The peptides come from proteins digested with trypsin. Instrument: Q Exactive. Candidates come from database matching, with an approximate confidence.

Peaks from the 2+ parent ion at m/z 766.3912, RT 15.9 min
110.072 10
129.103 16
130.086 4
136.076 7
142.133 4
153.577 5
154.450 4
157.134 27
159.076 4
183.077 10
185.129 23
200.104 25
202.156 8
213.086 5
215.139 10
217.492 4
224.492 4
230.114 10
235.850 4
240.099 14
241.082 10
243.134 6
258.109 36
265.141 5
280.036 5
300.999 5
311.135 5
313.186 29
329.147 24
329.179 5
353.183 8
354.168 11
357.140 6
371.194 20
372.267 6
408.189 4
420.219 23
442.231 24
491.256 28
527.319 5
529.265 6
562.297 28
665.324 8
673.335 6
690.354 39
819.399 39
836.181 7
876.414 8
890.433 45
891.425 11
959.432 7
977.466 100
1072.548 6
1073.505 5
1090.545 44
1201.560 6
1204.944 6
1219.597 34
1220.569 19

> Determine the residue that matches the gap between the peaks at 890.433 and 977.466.
The gap comes to 87.033. The residue that fits is serine (S), residue mass 87.032.

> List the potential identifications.
LAQELSAEQAAGSRT 0.99

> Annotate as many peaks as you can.
  157.134 a2
  159.076 internal SA
  185.129 b2
  200.104 internal AQ
  215.139 internal EL-CO
  230.114 internal QE-CO
  240.099 internal QE-H2O
  243.134 internal EL
  258.109 internal QE
  311.135 internal AQE-H2O
  313.186 b3
  329.147 internal AQE
  353.183 internal QEL-H2O
  371.194 internal QEL
  420.219 y4
  442.231 b4
  491.256 y5
  562.297 y6
  665.324 y13-H2O 2+
  673.335 y7-NH3
  690.354 y7
  819.399 y8
  890.433 y9
  977.466 y10
  1072.548 y11-H2O
  1073.505 y11-NH3
  1090.545 y11
  1201.560 y12-H2O
  1219.597 y12

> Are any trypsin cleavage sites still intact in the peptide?
Cleavage did not occur after R14; the total is 1.

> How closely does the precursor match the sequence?
Error in ppm: +2.6 (calculated m/z 766.3892).

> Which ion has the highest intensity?
The signal at m/z 977.466 is annotated y10: the last 10 residues (SAEQAAGSRT), charge 1+.